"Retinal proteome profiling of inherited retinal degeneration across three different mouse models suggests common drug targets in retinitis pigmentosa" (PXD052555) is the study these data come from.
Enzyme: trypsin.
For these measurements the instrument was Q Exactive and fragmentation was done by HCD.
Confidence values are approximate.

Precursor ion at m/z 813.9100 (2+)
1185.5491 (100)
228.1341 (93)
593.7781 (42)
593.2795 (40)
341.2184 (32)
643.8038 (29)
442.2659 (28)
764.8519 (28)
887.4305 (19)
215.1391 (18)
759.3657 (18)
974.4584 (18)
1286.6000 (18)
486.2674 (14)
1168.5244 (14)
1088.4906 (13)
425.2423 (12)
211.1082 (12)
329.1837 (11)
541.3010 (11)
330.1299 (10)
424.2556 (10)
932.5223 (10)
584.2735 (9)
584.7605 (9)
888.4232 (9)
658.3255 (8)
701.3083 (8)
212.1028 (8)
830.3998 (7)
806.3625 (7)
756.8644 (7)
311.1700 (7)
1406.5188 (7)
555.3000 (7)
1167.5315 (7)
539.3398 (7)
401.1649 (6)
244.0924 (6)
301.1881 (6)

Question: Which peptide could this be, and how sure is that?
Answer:
  LNITPNSGATGN[+0.9840]NAGPK 0.95

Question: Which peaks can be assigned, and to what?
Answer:
301.1881  y3
486.2674  y5
658.3255  y7
759.3657  y8
830.3998  y9
887.4305  y10
974.4584  y11
1088.4906  y12
1185.5491  y13
593.2795  y13(2+)
1286.6000  y14
643.8038  y14(2+)
228.1341  b2
341.2184  b3
442.2659  b4
584.2735  y6-17
1167.5315  y13-18
1168.5244  y13-17
584.7605  y13-17(2+)
211.1082  b2-17
424.2556  b4-18
425.2423  b4-17
212.1028  int. PN
215.1391  int. IT
311.1700  int. NIT-18
329.1837  int. NIT
593.7781  y13(2+) 13C

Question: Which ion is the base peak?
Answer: The peak at m/z 1185.5491 comes from y13, that is, the last 13 residues (PNSGATGNNAGPK), charge 1+.